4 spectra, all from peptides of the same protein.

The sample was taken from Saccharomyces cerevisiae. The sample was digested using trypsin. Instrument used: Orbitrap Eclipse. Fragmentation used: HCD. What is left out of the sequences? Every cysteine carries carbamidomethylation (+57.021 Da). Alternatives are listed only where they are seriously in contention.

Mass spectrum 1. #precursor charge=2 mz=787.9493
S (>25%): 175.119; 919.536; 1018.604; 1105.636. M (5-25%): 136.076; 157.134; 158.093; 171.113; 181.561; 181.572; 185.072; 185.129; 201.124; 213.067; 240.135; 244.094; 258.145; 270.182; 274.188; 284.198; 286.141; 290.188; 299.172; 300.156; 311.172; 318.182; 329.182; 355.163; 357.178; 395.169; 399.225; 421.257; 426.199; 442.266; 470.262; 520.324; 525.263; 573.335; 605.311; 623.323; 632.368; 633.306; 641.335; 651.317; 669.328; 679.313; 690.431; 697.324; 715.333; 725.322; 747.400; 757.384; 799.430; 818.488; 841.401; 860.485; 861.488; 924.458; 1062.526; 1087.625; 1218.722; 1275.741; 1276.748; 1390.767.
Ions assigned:
y1	175.12
y2	274.19
y3	421.26
y4	520.32
y5	690.43
y6	818.49
y7	919.54
y8	1018.60
y9	1105.64
y10	1218.72
y11	1275.74
y12	1390.77
b2	185.13
b3	300.16
b4	357.18
b5	470.26
y1-NH3	158.09
y9-H2O	1087.63
a2	157.13
a4	329.18
a5	442.27
int. GL	171.11
int. LS	201.12
int. GLS-H2O	240.14
int. ADG	244.09
int. GLS	258.15
int. K[Acetyl]V	270.18
int. DGL	286.14
int. QK[Acetyl]	299.17
y11 isotope	1276.75
Possible sequences: {"LADGLSVTQK[Acetyl]VFVR": "confident"}

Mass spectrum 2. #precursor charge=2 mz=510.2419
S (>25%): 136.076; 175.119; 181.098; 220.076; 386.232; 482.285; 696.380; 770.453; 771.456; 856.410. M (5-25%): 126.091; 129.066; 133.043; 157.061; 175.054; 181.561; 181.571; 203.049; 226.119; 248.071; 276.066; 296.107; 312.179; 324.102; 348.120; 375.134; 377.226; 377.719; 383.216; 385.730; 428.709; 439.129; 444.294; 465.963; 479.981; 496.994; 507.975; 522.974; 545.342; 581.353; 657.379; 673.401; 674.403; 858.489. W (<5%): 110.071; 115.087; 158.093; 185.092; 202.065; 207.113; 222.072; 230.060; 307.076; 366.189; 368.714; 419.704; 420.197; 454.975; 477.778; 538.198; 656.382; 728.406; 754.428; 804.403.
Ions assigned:
y1	175.12
y2	312.18
y3	383.22
y4	482.29
y5	581.35
y6	696.38
y7	856.41
y7 2+	428.71
b2	324.10
b3	439.13
b4	538.20
y1-NH3	158.09
y3-NH3	366.19
y7-H2O 2+	419.70
y7-NH3 2+	420.20
a2	296.11
int. CDV	375.13
Imm-H	110.07
Imm-C(cam)	133.04
Imm-Y	136.08
Possible sequences: {"YCDVVAHR": "confident"}

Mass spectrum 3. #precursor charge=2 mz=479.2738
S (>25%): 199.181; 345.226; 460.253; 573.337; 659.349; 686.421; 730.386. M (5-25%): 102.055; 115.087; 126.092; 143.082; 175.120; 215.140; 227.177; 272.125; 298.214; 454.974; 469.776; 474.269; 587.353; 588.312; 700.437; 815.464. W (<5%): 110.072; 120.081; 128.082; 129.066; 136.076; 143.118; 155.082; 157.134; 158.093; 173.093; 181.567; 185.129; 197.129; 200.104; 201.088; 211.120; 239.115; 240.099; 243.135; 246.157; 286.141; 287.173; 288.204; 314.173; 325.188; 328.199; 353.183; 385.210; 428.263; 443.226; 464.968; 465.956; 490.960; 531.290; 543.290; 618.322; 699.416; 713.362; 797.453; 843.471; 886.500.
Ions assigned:
y1	175.12
y2	345.23
y3	460.25
y4	573.34
y4 2+	287.17
y5	686.42
y6	815.46
y7	886.50
b2	143.08
b3	272.13
b4	385.21
y1-NH3	158.09
y2-NH3	328.20
y3-NH3	443.23
y6-H2O	797.45
a2	115.09
int. AEL	314.17
Imm-E	102.06
Imm-K(ac)-NH3	126.09
Imm-K(ac)	143.12
Possible sequences: {"AAELLDK[Acetyl]R": "confident"}

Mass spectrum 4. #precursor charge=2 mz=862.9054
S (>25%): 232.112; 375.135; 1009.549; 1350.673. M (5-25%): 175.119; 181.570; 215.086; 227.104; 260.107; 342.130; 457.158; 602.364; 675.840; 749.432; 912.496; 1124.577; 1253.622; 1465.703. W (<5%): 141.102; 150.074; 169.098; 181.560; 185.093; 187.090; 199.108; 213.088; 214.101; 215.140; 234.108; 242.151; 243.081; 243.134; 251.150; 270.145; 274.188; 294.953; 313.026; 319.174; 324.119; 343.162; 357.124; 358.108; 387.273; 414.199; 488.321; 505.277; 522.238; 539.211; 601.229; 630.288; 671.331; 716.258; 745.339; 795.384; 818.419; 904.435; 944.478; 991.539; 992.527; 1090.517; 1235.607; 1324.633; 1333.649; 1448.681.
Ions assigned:
y1	175.12
y2	274.19
y3	387.27
y4	488.32
y5	602.36
y6	749.43
y7	912.50
y8	1009.55
y8 2+	505.28
y9	1124.58
y10	1253.62
y11	1350.67
y11 2+	675.84
y12	1465.70
b2	260.11
b3	375.14
b5	601.23
b6	716.26
y8-H2O	991.54
y8-NH3	992.53
y10-H2O	1235.61
y11-NH3	1333.65
y12-NH3	1448.68
b3-H2O	357.12
a2	232.11
int. DP-CO	185.09
int. PE-CO	199.11
int. DP	213.09
int. TL	215.14
int. PE	227.10
int. DPE-H2O	324.12
int. DPE	342.13
int. DPED	457.16
int. PYFN	522.24
Possible sequences: {"CVDPEDPYFNTLVR": "confident"}

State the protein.
Exosome complex exonuclease DIS3 (DIS3, Q08162).

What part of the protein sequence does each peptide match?
LADGLSVTQKVFVR (13-26), AAELLDKR (441-448), CVDPEDPYFNTLVR (793-806), YCDVVAHR (849-856).

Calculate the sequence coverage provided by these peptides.
44 of 1001 amino acid residues (4%).